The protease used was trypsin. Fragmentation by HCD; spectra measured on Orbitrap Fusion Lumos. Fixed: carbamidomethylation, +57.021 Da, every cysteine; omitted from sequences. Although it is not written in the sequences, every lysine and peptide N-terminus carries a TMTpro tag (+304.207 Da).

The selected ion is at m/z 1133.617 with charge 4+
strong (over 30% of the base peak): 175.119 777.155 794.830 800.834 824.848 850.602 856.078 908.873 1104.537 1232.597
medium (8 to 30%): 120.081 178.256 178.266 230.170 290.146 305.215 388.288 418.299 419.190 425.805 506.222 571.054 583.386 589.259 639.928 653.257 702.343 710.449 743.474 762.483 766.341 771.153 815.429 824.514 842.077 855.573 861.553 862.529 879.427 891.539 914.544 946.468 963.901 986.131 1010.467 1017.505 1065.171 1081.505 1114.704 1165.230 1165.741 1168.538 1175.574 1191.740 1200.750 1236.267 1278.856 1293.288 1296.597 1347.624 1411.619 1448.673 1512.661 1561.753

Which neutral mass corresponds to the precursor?
In daltons, 4530.439, from (m/z − 1.00728) × 4.

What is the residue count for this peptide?
Residues: 34.

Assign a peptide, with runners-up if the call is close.
  LKPAFIKPYGTVTAANSSFLTDGASAMLIM[Oxidation]SEDR, firm

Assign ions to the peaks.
{"y1": 175.119, "y2": 290.146, "y3": 419.190, "y4": 506.222, "y5": 653.257, "y6": 766.341, "y7": 879.427, "y8": 1010.467, "y9": 1081.505, "y10": 1168.538, "y12": 1296.597, "y13": 1411.619, "y14": 1512.661, "b1": 418.299, "b2": 850.602, "b2 2+": 425.805, "b5 2+": 583.386, "b6": 1278.856, "b6 2+": 639.928, "b7 2+": 856.078, "b7 3+": 571.054, "b9 2+": 986.131, "b11 2+": 1065.171, "b11 3+": 710.449, "b12 2+": 1114.704, "b12 3+": 743.474, "b13 2+": 1165.230, "b13 3+": 777.155, "b14 2+": 1200.750, "b14 3+": 800.834, "b15 2+": 1236.267, "b15 3+": 824.514, "b16 2+": 1293.288, "b16 3+": 862.529, "b17 3+": 891.539, "y5-CH4SO": 589.259, "y6-CH4SO": 702.343, "y7-CH4SO": 815.429, "y8-CH4SO": 946.468, "y9-CH4SO": 1017.505, "y10-CH4SO": 1104.537, "y11-CH4SO": 1175.574, "y12-CH4SO": 1232.597, "y13-CH4SO": 1347.624, "y14-CH4SO": 1448.673, "y15-CH4SO": 1561.753, "b14-H2O 2+": 1191.740, "internal-PAFIK": 861.553, "F immonium": 120.081, "whole tag": 305.215, "b15 3+ isotope": 824.848, "b13 2+ isotope": 1165.741}

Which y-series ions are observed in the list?
y1, y2, y3, y4, y5, y6, y7, y8, y9, y10, y12, y13 and y14.

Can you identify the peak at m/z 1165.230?
m/z 1165.230 = b13 2+; the first 13 residues (LKPAFIKPYGTVT), charge 2+.

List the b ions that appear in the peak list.
b1, b2, b5, b6, b7, b9, b11, b12, b13, b14, b15, b16 and b17.

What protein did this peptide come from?
Trifunctional enzyme subunit beta, mitochondrial (Hadhb, Q99JY0), residues 293 to 326.